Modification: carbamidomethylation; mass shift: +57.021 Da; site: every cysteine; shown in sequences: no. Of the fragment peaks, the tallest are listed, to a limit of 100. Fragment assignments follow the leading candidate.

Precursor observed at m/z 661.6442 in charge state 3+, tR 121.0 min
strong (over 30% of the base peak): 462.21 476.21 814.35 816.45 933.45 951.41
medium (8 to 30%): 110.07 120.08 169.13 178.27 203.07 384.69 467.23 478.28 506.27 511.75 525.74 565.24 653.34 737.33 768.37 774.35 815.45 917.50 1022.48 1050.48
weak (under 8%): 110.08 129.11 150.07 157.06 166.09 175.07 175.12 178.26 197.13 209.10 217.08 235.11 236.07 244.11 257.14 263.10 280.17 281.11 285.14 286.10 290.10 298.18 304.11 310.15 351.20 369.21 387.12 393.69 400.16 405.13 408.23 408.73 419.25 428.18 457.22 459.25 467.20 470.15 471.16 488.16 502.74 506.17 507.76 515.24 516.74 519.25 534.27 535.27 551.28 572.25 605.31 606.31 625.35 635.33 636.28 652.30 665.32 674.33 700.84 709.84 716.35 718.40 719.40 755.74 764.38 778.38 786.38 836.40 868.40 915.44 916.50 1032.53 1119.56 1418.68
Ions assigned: 166.09 (y1 +F) | 281.11 (y2 +D) | 428.18 (y3 +F) | 565.24 (y4 +H) | 636.28 (y5 +A) | 737.33 (y6 +T) | 836.40 (y7 +V) | 933.45 (y8 +P) | 467.23 (y8^2) | 244.11 (b2 +GW) | 515.24 (b4 +DR) | 814.35 (b7 +PSD) | 951.41 (b8 +H) | 476.21 (b8^2) | 1050.48 (b9 +V) | 525.74 (b9^2) | 674.33 (b12^2 +PVT) | 1418.68 (b13 +A) | 709.84 (b13^2) | 778.38 (b14^2 +H) | 263.10 (y2-H2O) | 915.44 (y8-H2O) | 507.76 (y9-H2O^2) | 467.20 (b8-H2O^2) | 516.74 (b9-H2O^2) | 665.32 (b12-H2O^2) | 700.84 (b13-H2O^2) | 1022.48 (a9) | 169.13 (int. VP-CO) | 197.13 (int. VP) | 209.10 (int. AH) | 257.14 (int. HF-CO) | 280.17 (int. PVT-H2O) | 285.14 (int. HF) | 298.18 (int. PVT) | 310.15 (int. TAH) | 369.21 (int. PVTA) | 400.16 (int. HFD) | 457.22 (int. TAHF) | 506.27 (int. PVTAH) | 653.34 (int. PVTAHF) | 110.07 (imm H) | 120.08 (imm F)
Match: GWDRPSDHVPVTAHFDF
Estimated confidence: secure
Elemental formula: C91H123N25O26
Monoisotopic mass: 1981.9071 Da
Share of listed intensity explained: 56%
From protein: Exodeoxyribonuclease III protein (xthA3, Q2K371)
Location: 251-267
Precursor neutral mass: 1981.911 Da
Residues whose order the peaks leave open: G1-W2, D3-R4, P5-D7
Likely co-fragmented peptide: SDSDTPLADMIR/2 at m/z 660.81, with 175.12 (y1) | 203.07 (b2) | 290.10 (b3) | 405.13 (b4) | 419.25 (y3) | 506.17 (b5) | 534.27 (y4) | 605.31 (y5) | 718.40 (y6) | 815.45 (y7)

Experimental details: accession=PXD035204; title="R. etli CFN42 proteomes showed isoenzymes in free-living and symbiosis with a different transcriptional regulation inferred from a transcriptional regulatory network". The sample is from Rhizobium etli CFN 42. Comparative proteomics of Rhizobium etli CFN42 grown free-living for 6 h in ammonium-succinate minimal medium versus bacteroids isolated from Phaseolus vulgaris nodules at 18 days post-inoculation. Protein profiles were used to identify condition-specific isoenzymes and to infer transcriptional regulatory networks for each state. Experimental condition: strain: CFN42; material: free-living cells; setting: free-living culture; time: 6 h growth; medium: minimal medium with ammonium chloride and succinate. Enzyme used for proteolysis: trypsin. Which instrument and fragmentation? LTQ and HCD.